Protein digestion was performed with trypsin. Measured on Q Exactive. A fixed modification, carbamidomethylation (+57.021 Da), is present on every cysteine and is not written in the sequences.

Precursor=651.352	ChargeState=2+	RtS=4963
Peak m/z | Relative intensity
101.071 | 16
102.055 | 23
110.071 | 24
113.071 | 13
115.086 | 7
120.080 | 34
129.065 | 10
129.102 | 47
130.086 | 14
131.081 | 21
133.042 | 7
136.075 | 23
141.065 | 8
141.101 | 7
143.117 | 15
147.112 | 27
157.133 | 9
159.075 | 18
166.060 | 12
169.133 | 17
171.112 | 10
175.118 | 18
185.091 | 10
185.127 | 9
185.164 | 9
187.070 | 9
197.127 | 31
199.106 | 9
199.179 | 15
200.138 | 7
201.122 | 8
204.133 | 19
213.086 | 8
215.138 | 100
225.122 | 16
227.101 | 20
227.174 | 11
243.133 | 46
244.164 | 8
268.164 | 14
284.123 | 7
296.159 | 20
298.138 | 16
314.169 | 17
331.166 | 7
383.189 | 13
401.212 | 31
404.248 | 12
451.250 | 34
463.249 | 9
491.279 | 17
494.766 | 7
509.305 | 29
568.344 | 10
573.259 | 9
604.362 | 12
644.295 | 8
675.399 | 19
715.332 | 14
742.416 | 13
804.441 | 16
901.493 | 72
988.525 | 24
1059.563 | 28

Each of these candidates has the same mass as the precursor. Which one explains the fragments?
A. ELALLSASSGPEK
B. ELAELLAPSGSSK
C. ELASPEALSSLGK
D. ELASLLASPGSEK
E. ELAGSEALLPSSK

The answer is C.

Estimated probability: 99%
Identified fragments:
102.055: a1
129.102: y1-H2O
130.086: y1-NH3
131.081: int AS-CO
141.065: int AS-H2O
143.117: int LG-CO
147.112: y1
157.133: int LA-CO
159.075: int AS
171.112: int LG
185.091: int SP
185.127: int LA
199.106: int PE-CO
201.122: int LS
204.133: y2
215.138: a2
225.122: b2-H2O
227.101: int PE
243.133: b2
296.159: b3-H2O
298.138: int PEA
314.169: b3
383.189: b4-H2O
404.248: y4
451.250: y9(2+)
491.279: y5
494.766: y10(2+)
604.362: y6
675.399: y7
804.441: y8
901.493: y9
988.525: y10
1059.563: y11